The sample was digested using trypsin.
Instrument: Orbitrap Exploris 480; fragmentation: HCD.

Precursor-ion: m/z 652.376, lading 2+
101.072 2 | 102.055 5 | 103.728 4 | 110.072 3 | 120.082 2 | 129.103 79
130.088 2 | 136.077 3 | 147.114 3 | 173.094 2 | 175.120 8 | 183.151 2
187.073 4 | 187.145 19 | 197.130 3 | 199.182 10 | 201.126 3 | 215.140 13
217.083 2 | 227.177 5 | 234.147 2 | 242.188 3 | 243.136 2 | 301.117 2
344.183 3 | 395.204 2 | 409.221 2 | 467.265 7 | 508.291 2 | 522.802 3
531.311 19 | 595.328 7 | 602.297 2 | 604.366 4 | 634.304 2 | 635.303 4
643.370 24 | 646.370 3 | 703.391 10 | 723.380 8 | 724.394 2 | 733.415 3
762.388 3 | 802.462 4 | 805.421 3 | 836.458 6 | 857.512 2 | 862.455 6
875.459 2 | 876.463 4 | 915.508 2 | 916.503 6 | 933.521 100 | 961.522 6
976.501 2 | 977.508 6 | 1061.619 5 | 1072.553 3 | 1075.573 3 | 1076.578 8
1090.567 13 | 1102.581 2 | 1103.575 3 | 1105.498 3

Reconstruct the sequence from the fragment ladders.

In neutral form, the 2+ precursor at m/z 652.376 has a mass of 1302.737 Da.

y series | from C-terminus | start H2O + H+ (19.018):
y1 175.120: +156.102 = R
y3 395.204: +220.084 = tentatively G + Y, order unknown
y4 508.291: +113.087 = L/I
y5 595.328: +87.037 = S
y6 723.380: +128.052 = Q
y7 836.458: +113.078 = L/I
y8 933.521: +97.063 = P
y9 1061.619: +128.098 = K
Mass difference, last y ion to MH+: 242.13 = tentatively E + L/I, or K + N, order unknown

Combined: [gap 242.13]KPLQSL[gap 220.084]R. These steps give only the mass of each gap. L is written for L/I.

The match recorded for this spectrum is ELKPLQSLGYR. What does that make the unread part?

Gap 242.13 -> EL (242.127)
Gap 220.084 -> GY (220.085)
Its calculated mass is 1302.730 Da, and the precursor gives 1302.737.

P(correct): 99%
Assigned peaks:
175.120: y1 +R
395.204: y3 +GY
508.291: y4 +L
595.328: y5 +S
723.380: y6 +Q
836.458: y7 +L
933.521: y8 +P
467.265: y8^2+
1061.619: y9 +K
531.311: y9^2+
243.136: b2 +EL
915.508: y8-H2O
916.503: y8-NH3
522.802: y9-NH3^2+
102.055: a1
215.140: a2
643.370: prec-H2O^2+
201.126: SL internal
242.188: LK internal
101.072: Q immonium
136.077: Y immonium
Further peaks fit a co-eluting peptide: TIEVEEGTSLVK (2+, m/z 652.86): y1 147.114, b3 344.183, y6 604.366, y7 733.415, y8 862.455, y9 961.522, y10 1090.567